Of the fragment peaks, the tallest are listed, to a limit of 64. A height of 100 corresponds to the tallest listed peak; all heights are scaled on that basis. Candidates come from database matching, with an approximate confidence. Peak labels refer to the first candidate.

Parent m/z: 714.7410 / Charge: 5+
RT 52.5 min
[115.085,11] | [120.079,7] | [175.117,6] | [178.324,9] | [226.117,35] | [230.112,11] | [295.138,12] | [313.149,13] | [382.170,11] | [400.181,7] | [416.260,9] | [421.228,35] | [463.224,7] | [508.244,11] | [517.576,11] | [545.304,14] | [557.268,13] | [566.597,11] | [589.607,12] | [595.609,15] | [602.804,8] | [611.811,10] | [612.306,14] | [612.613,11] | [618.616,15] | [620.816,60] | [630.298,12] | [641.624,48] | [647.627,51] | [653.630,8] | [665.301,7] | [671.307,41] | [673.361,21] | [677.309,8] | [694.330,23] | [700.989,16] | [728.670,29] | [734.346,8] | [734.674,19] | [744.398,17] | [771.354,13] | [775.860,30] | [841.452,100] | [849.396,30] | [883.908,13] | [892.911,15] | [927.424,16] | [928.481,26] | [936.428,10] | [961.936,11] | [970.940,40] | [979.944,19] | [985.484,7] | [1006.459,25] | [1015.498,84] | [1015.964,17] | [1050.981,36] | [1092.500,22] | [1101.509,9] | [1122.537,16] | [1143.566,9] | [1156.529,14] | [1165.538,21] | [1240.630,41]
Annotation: y1 (175.117) | y3 (416.260) | y4 (545.304) | y5 (673.361) | y6 (744.398) | y7 (841.452) | y7²⁺ (421.228) | y8 (928.481) | y10 (1143.566) | y11 (1240.630) | y11²⁺ (620.816) | b8 (985.484) | b9 (1122.537) | b10²⁺ (630.298) | b11²⁺ (694.330) | b11³⁺ (463.224) | b12²⁺ (775.860) | b12³⁺ (517.576) | b13²⁺ (849.396) | b13³⁺ (566.597) | b14²⁺ (892.911) | b14³⁺ (595.609) | b15²⁺ (936.428) | b16²⁺ (979.944) | b16³⁺ (653.630) | b17³⁺ (677.309) | b18²⁺ (1050.981) | b18³⁺ (700.989) | b19²⁺ (1101.509) | b19³⁺ (734.674) | b20²⁺ (1165.538) | y11-H2O²⁺ (611.811) | y11-NH3²⁺ (612.306) | b14-H2O²⁺ (883.908) | b15-H2O²⁺ (927.424) | b16-H2O²⁺ (970.940) | b17-H2O²⁺ (1006.459) | b19-H2O²⁺ (1092.500) | b20-H2O²⁺ (1156.529) | internal QP (226.117) | internal TQ (230.112) | internal PQS-H2O (295.138) | internal PQS (313.149) | internal PQSS (400.181) | imm(F) (120.079)
Call: RLDC(nem)TSALHHQYFSSSAATQPQSSPAQEQLR (confidence 99%)
Calculated monoisotopic mass: 3568.6753 Da; Error: -1.9 ppm; Intensity explained: 69%; Backbone bonds with an ion: 21 of 30; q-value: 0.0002; Source protein: cyclin-dependent kinase (FGENESH: predicted gene_8.398, A0A0K3CJ54); Protein positions: 275-305; Neutral mass: 3568.669 Da; Stretches of unproven order: R1-L8, Q22-S23, Q29-L30

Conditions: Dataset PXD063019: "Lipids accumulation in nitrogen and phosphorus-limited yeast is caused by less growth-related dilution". The study covers Yarrowia lipolytica and Rhodotorula toruloides. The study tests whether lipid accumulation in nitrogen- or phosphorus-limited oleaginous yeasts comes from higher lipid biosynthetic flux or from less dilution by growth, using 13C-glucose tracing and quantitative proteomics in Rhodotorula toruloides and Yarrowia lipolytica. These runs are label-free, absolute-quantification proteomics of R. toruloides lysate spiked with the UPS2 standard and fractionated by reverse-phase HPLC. Enzyme used for proteolysis: trypsin. Fragmentation type: HCD.